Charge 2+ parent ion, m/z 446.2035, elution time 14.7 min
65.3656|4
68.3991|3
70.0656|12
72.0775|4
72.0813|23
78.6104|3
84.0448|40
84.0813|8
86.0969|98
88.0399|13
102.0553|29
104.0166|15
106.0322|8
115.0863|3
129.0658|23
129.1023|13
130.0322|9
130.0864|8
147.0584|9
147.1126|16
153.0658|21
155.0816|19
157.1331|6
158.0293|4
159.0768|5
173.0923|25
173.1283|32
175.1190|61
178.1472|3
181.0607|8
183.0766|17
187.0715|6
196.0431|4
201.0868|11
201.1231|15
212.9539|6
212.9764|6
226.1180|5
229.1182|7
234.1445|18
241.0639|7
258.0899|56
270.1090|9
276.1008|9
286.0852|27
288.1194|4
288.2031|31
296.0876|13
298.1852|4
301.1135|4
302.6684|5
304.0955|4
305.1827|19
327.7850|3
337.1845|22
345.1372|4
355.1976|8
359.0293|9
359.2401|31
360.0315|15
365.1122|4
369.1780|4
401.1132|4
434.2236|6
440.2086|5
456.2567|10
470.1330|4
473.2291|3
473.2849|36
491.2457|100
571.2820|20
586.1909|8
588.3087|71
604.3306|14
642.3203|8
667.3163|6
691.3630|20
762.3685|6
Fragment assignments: 175.12 is y1 | 288.20 is y2 | 359.24 is y3 | 473.28 is y4 | 588.31 is y5 | 304.10 is b2 | 456.26 is y4-NH3 | 571.28 is y5-NH3 | 286.09 is b2-H2O | 401.11 is b3-H2O | 586.19 is b5-H2O | 102.06 is a1 | 276.10 is a2 | 301.11 is int DNA | 84.04 is imm(E-H2O) | 86.10 is imm(L/I) | 88.04 is imm(D)
Top hit: EC(pam)DNALR - confident, 99%
Formula: C34H58N12O14S
Calculated mass: 890.3916 Da
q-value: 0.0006
Observed mass: 890.392 Da
Another precursor seems to contribute: EASLGEASK/2 at m/z 446.22, with 147.11 is y1 | 201.09 is b2 | 234.14 is y2 | 288.12 is b3 | 305.18 is y3 | 434.22 is y4 | 491.25 is y5 | 604.33 is y6 | 691.36 is y7

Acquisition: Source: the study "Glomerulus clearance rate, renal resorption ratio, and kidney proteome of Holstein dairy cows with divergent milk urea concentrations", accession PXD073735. Source organism: Bos taurus. Conditions of this sample: strain: German Holstein; material: kidney cortex and medulla; medium: total mixed ration, 15% crude protein. The protein sample was treated with trypsin for digestion. Tandem mass spectra were obtained on Q Exactive HF.